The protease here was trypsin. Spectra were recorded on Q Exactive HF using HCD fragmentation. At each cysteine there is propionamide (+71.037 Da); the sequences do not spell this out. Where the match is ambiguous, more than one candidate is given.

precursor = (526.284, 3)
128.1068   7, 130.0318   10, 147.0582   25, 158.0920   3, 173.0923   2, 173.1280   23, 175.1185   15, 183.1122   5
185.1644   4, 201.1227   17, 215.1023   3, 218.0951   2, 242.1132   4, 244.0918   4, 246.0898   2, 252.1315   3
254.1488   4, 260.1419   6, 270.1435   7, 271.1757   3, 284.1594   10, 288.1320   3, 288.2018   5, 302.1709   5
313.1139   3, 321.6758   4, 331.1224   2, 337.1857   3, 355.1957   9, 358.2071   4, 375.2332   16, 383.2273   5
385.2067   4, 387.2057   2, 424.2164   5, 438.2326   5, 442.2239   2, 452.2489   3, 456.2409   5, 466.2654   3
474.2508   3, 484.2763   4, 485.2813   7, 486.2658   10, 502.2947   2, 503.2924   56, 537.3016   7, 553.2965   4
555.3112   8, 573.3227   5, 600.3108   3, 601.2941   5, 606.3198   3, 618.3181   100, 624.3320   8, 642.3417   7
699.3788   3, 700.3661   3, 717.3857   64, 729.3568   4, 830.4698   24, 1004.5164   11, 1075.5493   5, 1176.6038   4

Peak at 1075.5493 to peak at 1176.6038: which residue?
Peak-to-peak difference 101.0545; matches threonine (T), residue mass 101.0477.

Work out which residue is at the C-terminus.
It is arginine (R).

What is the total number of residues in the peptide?
Length: 14 residues.

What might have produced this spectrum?
VTSLTACLVDQSLR
Match confidence: 0.99

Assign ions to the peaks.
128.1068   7 [?], 130.0318   10 [?], 147.0582   25 [?], 158.0920   3 [y1-NH3], 173.0923   2 [int. TA], 173.1280   23 [a2], 175.1185   15 [y1], 183.1122   5 [b2-H2O]
185.1644   4 [?], 201.1227   17 [b2], 215.1023   3 [int. VD], 218.0951   2 [int. AC-CO], 242.1132   4 [?], 244.0918   4 [int. DQ], 246.0898   2 [int. AC], 252.1315   3 [?]
254.1488   4 [?], 260.1419   6 [?], 270.1435   7 [b3-H2O], 271.1757   3 [y2-NH3], 284.1594   10 [int. TSL-H2O], 288.1320   3 [?], 288.2018   5 [y2], 302.1709   5 [int. TSL]
313.1139   3 [int. DQS-H2O], 321.6758   4 [?], 331.1224   2 [int. DQS], 337.1857   3 [?], 355.1957   9 [?], 358.2071   4 [y3-NH3], 375.2332   16 [y3], 383.2273   5 [b4-H2O]
385.2067   4 [?], 387.2057   2 [int. CLV], 424.2164   5 [?], 438.2326   5 [?], 442.2239   2 [?], 452.2489   3 [?], 456.2409   5 [int. LVDQ], 466.2654   3 [?]
474.2508   3 [?], 484.2763   4 [b5-H2O], 485.2813   7 [y4-H2O], 486.2658   10 [y4-NH3], 502.2947   2 [?], 503.2924   56 [y4], 537.3016   7 [?], 553.2965   4 [?]
555.3112   8 [b6-H2O], 573.3227   5 [b6], 600.3108   3 [y5-H2O], 601.2941   5 [y5-NH3], 606.3198   3 [?], 618.3181   100 [y5], 624.3320   8 [?], 642.3417   7 [?]
699.3788   3 [y6-H2O], 700.3661   3 [y6-NH3], 717.3857   64 [y6], 729.3568   4 [b7-H2O], 830.4698   24 [y7], 1004.5164   11 [y8], 1075.5493   5 [y9], 1176.6038   4 [y10]

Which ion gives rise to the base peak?
m/z 618.3181 represents y5, namely the last 5 residues (DQSLR), charge 1+.

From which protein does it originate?
Thy-1 membrane glycoprotein (THY1, P04216), residues 22 to 35.